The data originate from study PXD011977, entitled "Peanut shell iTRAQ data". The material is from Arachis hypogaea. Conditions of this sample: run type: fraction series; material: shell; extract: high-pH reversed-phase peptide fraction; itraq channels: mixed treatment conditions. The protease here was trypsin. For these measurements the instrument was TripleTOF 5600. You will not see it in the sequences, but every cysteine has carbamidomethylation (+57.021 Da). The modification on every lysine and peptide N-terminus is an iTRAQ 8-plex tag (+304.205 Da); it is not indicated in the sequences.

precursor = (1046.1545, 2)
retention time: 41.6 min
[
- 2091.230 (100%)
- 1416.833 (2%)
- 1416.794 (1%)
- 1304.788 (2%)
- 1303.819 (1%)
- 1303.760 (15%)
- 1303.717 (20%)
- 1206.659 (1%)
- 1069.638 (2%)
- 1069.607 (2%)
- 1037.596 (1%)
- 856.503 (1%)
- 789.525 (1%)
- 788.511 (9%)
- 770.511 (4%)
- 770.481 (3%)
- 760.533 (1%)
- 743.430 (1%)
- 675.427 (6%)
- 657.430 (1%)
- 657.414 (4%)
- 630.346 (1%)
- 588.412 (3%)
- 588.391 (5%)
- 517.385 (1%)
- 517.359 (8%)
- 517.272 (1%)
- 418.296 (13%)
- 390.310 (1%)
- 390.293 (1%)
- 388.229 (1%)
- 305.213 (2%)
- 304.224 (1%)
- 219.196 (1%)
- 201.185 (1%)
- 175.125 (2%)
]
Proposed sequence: LVASLPHGGVLLLENVR (confident, 99%)
Chemical formula: C88[13C]7H163N26[15N]O25; Precursor mass error: +20.4 ppm; Explained intensity: 32%; Bonds covered: 10 of 16
Peak labels:
305.213	cleaved tag
388.229	y3+
418.296	b1+
517.272	y4+
517.359	b2+
588.412	b3+
630.346	y5+
657.430	b4-H2O+
675.427	b4+
743.430	y6+
770.511	b5-H2O+
788.511	b5+
1069.638	y10+
1303.760	y12+
1416.833	y13+